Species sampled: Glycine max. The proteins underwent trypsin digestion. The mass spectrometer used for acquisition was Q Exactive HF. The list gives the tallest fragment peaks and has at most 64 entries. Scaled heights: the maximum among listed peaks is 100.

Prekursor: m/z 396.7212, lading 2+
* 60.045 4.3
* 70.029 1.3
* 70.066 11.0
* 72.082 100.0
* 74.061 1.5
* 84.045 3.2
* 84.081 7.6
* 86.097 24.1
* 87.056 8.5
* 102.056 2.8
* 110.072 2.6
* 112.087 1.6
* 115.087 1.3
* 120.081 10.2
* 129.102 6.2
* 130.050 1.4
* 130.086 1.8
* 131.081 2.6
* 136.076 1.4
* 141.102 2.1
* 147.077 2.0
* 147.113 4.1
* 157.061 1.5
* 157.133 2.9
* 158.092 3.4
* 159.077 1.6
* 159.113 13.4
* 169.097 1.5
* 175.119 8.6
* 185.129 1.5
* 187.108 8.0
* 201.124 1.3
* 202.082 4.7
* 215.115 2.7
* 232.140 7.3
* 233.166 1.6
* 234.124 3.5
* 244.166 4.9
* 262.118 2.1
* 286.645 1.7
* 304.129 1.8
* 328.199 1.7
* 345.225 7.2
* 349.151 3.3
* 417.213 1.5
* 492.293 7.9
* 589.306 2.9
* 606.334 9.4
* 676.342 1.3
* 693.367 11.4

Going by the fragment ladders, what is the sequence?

The 2+ precursor at m/z 396.7212 corresponds to a neutral mass of 791.428 Da.

y series, reading in from the C-terminus, initial value water plus a proton (19.018):
y1 175.119: +156.101 = R
y2 232.140: +57.021 = G
y3 345.225: +113.085 = L/I
y4 492.293: +147.068 = F
y5 606.334: +114.041 = N
y6 693.367: +87.033 = S
From the last y ion to the intact peptide (MH+): 99.07 = V

Assigned peptide VSNFLGR, theoretical mass 791.429 Da. The mass differences alone cannot distinguish L from I.

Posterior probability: 99%
Identified fragments: V immonium (72.082); L/I immonium (86.097); a2 (159.113); y6 (693.367); F immonium (120.081); y5 (606.334); y1 (175.119); N immonium (87.056); b2 (187.108); y4 (492.293); y2 (232.140); y3 (345.225); int. SN (202.082); S immonium (60.045); int. NF-CO (234.124); y1-NH3 (158.092); int. SNF (349.151); y5-NH3 (589.306); y2-NH3 (215.115); int. NF (262.118); y3-NH3 (328.199); R-NH3 immonium (112.087); b2-H2O (169.097); y6-NH3 (676.342)